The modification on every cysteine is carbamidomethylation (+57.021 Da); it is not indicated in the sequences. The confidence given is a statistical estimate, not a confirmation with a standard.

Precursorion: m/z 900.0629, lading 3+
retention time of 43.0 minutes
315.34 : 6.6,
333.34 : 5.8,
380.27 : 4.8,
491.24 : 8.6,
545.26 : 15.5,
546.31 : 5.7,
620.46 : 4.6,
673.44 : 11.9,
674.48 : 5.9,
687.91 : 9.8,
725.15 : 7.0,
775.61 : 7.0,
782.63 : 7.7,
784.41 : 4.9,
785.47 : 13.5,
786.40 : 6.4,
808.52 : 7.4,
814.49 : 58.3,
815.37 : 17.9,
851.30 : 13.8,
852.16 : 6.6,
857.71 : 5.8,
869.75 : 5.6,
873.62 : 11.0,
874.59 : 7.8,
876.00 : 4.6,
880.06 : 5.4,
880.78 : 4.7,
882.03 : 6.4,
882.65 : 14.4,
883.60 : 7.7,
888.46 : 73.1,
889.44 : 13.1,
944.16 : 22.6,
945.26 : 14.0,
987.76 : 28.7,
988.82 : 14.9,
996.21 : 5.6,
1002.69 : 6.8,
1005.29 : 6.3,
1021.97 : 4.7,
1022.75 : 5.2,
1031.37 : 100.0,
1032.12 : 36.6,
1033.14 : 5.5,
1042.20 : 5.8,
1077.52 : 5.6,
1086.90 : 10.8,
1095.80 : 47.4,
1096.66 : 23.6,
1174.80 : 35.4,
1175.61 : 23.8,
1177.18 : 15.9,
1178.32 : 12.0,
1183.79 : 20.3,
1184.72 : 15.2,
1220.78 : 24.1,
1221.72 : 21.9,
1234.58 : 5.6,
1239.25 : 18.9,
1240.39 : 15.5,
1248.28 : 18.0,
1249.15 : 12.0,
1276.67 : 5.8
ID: EESYESSGEHESLTMESLKPDEGK (confident)
PTMs: none | Elemental formula: C111H172N28O48S | Precursor mass error: +2.6 ppm | Cleavages seen: 14 of 23 | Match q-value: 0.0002
Peak assignments: y3 = 333.34; y5 = 545.26; y6 = 673.44; y8 = 873.62; y9 = 1002.69; y11 = 1234.58; y14++ = 782.63; y17++ = 944.16; y18++ = 987.76; y19++ = 1031.37; y19+++ = 687.91; y20++ = 1095.80; y21++ = 1177.18; y22++ = 1220.78; y22+++ = 814.49; b19++ = 1077.52; b21++ = 1183.79; b22++ = 1248.28; b4-H2O = 491.24; b21-H2O++ = 1174.80; b22-H2O++ = 1239.25; y5 isotope = 546.31; y8 isotope = 874.59

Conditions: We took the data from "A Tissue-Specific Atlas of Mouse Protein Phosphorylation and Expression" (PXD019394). Sample: Mus musculus. Conditions of this sample: run type: fraction series; material: brain; extract: whole proteome, in-gel tryptic digest; fraction: 2. Proteolysis was carried out with trypsin. The instrument was LTQ Orbitrap, and the fragmentation method was CID. Fragment masses are of low resolution, good to about 0.5 m/z.